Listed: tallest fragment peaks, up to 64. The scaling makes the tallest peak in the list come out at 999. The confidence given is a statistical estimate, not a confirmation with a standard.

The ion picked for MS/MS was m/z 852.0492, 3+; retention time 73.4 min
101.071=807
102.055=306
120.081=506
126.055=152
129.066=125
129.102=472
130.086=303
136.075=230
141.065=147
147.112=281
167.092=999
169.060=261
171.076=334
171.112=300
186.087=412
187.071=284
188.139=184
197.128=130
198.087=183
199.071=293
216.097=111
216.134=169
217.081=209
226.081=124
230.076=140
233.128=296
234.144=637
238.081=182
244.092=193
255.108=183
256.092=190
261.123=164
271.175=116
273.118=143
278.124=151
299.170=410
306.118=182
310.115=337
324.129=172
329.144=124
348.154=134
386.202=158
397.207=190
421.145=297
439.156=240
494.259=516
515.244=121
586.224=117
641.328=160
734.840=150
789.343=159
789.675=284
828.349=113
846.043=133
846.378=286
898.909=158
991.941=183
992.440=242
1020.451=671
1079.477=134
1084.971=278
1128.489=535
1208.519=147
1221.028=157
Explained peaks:
- 147.112: y1+ +K
- 234.144: y2+ +S
- 397.207: y3+ +Y
- 494.259: y4+ +P
- 641.328: y5+ +F
- 1079.477: y8+ +H(cam)DE
- 1208.519: y9+ +E
- 734.840: y11++ +FI
- 898.909: y14++ +NDV
- 991.941: y16++ +GE
- 1020.451: y17++ +G
- 1084.971: y18++ +E
- 1128.489: y19++ +S
- 1221.028: y21++ +GQ
- 171.112: b2+ +IG
- 299.170: b3+ +Q
- 386.202: b4+ +S
- 515.244: b5+ +E
- 129.102: y1-H2O+
- 130.086: y1-NH3+
- 216.134: y2-H2O+
- 271.175: a3+
- 846.043: p-H2O+++
- 846.378: p-NH3+++
- 169.060: int. EG-H2O
- 186.087: int. GQ
- 187.071: int. EG
- 198.087: int. QS-H2O
- 199.071: int. SE-H2O
- 216.097: int. QS
- 217.081: int. SE
- 226.081: int. EN-H2O
- 230.076: int. ND
- 233.128: int. PY-CO
- 244.092: int. EN
- 255.108: int. GQS-H2O
- 261.123: int. PY
- 273.118: int. GQS
- 306.118: int. EH(cam)-H2O
- 310.115: int. H(cam)D
- 324.129: int. EH(cam)
- 329.144: int. NDV
- 348.154: int. PYS
- 421.145: int. EH(cam)D-H2O
- 439.156: int. EH(cam)D
- 586.224: int. H(cam)DEF
- 101.071: immonium Q
- 102.055: immonium E
- 120.081: immonium F
- 136.075: immonium Y
- 992.440: y16++ isotope
Peptide: IGQSEGGENDVFIEH(cam)DEFPYSK
Match confidence: 65%
Runners-up: IGQSEGGENDVFIEHDE(cam)FPYSK 5%; something else 30%

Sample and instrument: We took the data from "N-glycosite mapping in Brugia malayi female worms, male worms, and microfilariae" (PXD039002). Sample from Brugia malayi. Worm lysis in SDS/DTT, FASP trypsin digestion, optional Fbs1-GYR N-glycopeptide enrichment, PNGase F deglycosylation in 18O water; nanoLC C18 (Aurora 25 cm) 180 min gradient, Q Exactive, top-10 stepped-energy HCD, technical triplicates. Conditions of this sample: material: microfilariae; time: microfilariae; treatment: PNGase F deglycosylation in 18O water; extract: total tryptic peptides (no enrichment). Digested with trypsin. Precursors were fragmented using HCD; instrument: Q Exactive.